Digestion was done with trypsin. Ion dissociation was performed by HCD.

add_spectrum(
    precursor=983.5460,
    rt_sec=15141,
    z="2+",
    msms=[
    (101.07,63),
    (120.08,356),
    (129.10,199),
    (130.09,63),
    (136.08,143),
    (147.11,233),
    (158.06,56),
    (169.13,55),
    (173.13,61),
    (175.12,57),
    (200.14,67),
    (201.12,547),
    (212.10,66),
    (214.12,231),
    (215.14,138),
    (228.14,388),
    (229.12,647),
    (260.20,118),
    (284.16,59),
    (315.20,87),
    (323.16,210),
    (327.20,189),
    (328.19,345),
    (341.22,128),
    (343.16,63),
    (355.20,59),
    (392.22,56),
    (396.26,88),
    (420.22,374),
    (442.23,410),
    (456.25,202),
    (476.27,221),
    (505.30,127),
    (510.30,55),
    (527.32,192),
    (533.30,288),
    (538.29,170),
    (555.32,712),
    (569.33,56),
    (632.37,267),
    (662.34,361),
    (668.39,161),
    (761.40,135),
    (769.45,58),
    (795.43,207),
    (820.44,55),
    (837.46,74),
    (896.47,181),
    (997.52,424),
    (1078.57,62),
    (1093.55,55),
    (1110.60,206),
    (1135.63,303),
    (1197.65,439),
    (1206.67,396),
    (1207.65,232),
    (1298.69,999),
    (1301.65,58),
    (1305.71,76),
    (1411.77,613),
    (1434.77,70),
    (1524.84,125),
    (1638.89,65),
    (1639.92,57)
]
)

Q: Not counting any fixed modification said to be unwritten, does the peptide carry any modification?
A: No, nothing to report.

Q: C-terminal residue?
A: K, that is, lysine.

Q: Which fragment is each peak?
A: {"147.11": "y1", "260.20": "y2", "476.27": "y4", "632.37": "y6", "795.43": "y7", "896.47": "y8", "997.52": "y9", "1110.60": "y10", "1197.65": "y11", "1298.69": "y12", "1411.77": "y13", "1524.84": "y14", "1638.89": "y15", "229.12": "b2", "328.19": "b3", "442.23": "b4", "555.32": "b5", "668.39": "b6", "769.45": "b7", "129.10": "y1-H2O", "130.09": "y1-NH3", "538.29": "b5-NH3", "201.12": "a2", "527.32": "a5", "200.14": "int NL-CO", "214.12": "int VN", "215.14": "int IT", "228.14": "int NL", "327.20": "int LVN", "341.22": "int NLI", "136.08": "Y immonium"}

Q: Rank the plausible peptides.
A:
1) DLVNLITSLTTYGVSELK, 99%

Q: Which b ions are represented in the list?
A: b2, b3, b4, b5, b6 and b7.